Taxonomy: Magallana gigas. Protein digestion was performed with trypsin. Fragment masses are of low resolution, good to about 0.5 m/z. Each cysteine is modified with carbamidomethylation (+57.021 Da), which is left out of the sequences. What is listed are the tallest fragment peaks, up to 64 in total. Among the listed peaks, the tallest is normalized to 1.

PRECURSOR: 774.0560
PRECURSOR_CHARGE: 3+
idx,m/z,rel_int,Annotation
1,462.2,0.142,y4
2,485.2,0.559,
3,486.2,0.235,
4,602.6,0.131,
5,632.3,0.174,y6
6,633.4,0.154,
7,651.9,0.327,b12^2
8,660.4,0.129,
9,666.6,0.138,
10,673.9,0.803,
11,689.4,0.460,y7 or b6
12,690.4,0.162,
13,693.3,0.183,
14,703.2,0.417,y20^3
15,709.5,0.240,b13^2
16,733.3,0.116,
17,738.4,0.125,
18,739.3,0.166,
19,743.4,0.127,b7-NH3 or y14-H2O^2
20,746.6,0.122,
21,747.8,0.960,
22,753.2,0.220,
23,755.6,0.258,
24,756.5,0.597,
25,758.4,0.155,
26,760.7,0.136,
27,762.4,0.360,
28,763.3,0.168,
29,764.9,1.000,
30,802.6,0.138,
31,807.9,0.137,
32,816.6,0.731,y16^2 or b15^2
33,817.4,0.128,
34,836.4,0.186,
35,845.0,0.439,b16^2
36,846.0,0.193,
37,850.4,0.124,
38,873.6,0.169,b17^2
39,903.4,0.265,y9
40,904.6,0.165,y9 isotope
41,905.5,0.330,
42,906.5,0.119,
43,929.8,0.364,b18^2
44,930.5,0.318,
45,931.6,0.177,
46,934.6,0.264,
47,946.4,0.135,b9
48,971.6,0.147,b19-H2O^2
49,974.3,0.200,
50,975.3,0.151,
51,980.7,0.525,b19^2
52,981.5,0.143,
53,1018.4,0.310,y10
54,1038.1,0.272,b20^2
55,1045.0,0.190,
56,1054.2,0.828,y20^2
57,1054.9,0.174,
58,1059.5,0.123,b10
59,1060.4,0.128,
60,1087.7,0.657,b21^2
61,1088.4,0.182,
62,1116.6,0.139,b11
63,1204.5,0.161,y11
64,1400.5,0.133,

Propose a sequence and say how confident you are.
NVPLHQAGELGWDDVGGLTDVK
Match confidence: 99%

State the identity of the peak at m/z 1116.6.
Peak at m/z 1116.6, assigned b11: the first 11 residues (NVPLHQAGELG), charge 1+.

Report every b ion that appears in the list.
b9, b10, b11, b12, b13, b16, b17, b18, b19, b20 and b21.

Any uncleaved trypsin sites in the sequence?
Missed cleavages: none.